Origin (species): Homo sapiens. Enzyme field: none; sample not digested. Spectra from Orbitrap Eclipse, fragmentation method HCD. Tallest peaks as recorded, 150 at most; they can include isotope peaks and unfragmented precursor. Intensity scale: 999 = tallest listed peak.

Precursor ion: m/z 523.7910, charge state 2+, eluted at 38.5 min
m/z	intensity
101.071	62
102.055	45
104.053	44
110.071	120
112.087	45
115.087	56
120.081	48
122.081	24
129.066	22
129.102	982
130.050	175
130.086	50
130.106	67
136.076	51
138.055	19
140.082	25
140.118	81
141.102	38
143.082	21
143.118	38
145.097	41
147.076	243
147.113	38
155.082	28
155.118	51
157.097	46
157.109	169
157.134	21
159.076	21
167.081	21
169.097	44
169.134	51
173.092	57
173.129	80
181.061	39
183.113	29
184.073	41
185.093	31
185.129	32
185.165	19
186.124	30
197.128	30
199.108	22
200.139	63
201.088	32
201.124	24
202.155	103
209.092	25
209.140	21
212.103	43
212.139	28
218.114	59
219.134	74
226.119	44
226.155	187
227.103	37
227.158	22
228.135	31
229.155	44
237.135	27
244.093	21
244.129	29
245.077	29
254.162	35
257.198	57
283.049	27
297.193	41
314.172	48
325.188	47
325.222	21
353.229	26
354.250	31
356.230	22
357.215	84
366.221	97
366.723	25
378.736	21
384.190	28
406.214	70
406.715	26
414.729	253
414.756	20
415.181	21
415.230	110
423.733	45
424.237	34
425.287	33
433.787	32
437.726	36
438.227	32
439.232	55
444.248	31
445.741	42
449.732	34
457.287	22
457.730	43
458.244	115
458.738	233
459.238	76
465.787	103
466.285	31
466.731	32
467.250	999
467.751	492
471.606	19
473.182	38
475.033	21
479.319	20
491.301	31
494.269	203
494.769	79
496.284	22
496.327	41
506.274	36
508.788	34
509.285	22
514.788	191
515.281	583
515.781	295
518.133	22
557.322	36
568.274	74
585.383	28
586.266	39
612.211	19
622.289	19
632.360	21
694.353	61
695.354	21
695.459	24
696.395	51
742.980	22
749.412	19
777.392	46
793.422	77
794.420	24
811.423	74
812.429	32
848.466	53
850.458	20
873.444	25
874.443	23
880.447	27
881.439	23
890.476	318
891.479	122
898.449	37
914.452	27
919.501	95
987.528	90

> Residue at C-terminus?
Leucine or isoleucine, i.e. L/I.

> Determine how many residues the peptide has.
Length: 9 residues.

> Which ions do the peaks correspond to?
- immonium R-17, 112.09
- immonium F, 120.08
- y2-18, 201.12
- y2, 219.13
- b2-17, 237.14
- b2, 254.16
- b3, 353.23
- b6^2+, 357.22
- b7-17^2+, 406.21
- b7-17^2+ isotope, 406.72
- b7^2+, 414.73
- b7^2+ isotope, 415.23
- y8^2+, 445.74
- b8-17^2+, 449.73
- b8^2+, 458.24
- prec-18^2+, 514.79
- prec-17^2+, 515.28
- prec-17^2+ isotope, 515.78
- b5, 557.32
- y6, 694.35
- y6 isotope, 695.35
- b6-17, 696.40
- y7, 793.42
- y7 isotope, 794.42
- b7-17, 811.42
- b7-17 isotope, 812.43
- y8-17, 873.44
- y8-17 isotope, 874.44
- y8, 890.48
- y8 isotope, 891.48
- b8-17, 898.45

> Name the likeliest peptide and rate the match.
#1 RPVGFRDSL	0.99

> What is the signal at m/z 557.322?
For m/z 557.322, the assignment is b5: the first 5 residues (RPVGF), charge 1+.